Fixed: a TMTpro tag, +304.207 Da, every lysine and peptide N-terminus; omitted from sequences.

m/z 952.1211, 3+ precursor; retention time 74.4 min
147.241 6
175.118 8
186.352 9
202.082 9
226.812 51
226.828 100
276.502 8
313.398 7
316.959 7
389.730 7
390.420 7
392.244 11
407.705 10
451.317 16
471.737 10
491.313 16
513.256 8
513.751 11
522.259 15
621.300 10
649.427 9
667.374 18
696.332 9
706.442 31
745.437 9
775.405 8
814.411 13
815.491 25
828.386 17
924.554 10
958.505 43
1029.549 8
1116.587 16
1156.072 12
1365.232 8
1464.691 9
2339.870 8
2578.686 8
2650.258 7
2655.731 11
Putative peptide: SFGAM(ox)QTFNSSEMSAPQMQSVLR
Assignment confidence: probable
Close rivals: nothing close
Modifications: oxidation on M5 | Monoisotopic mass: 2853.3420 Da | Error: -0.2 ppm | Share of listed intensity explained: 19% | Backbone bonds with an ion: 7 of 22 | Neutral mass: 2853.341 Da | Residues the ladder does not order: F2-A4, Q6-M13, P16-L22
Fragment annotation: 958.51 [y8] | 667.37 [b4] | 1116.59 [y10] | 814.41 [b5] | 392.24 [b1] | 1029.55 [y9] | 175.12 [y1]

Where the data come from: The digest was prepared with trypsin. The mass spectrometer used for acquisition was Orbitrap Fusion Lumos.